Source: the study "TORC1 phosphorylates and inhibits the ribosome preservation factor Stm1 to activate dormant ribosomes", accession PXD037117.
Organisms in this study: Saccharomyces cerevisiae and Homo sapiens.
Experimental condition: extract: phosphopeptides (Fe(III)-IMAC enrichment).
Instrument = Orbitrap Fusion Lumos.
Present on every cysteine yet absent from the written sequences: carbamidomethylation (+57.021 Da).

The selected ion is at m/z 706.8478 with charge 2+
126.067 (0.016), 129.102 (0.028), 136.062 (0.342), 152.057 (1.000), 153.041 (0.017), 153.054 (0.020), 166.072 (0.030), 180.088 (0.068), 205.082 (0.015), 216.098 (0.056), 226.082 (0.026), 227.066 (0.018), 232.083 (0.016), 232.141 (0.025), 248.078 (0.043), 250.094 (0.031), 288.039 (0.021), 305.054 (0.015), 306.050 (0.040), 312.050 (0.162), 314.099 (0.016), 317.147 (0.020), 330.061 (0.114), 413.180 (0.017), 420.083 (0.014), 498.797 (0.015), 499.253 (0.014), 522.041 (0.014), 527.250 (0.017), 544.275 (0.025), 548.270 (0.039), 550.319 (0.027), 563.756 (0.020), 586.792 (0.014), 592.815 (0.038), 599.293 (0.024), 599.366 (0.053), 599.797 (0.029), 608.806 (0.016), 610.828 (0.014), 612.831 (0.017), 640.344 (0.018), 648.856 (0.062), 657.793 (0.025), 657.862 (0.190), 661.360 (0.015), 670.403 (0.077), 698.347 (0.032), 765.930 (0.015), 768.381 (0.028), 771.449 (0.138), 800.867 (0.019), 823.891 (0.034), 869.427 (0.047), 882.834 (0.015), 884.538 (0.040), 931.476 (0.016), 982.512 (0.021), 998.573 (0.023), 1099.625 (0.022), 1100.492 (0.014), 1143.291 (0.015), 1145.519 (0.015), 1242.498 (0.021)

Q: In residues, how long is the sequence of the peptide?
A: 13 amino acid residues.

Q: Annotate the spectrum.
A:
m/z 216.098: b2
m/z 232.141: y2
m/z 317.147: b3
m/z 413.180: b4-H2O
m/z 527.250: b5-NH3
m/z 544.275: b5
m/z 550.319: y11-H3PO4++
m/z 599.366: y6-H3PO4
m/z 657.862: precursor-H3PO4++
m/z 670.403: y7-H3PO4
m/z 768.381: y7
m/z 771.449: y8-H3PO4
m/z 869.427: y8
m/z 884.538: y9-H3PO4
m/z 982.512: y9
m/z 998.573: y10-H3PO4
m/z 1099.625: y11-H3PO4

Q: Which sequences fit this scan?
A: {"TNTNLTAGS[Phospho]LKGR": "very high, 99%"}

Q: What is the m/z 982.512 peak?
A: m/z 982.512 is assigned as y9, that is, the last 9 residues (LTAGSLKGR), charge 1+.

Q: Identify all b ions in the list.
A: b2, b3 and b5.

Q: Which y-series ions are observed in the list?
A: y2, y7, y8 and y9.

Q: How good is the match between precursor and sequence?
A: By calculation the m/z is 706.8483, which means an error of -0.7 ppm.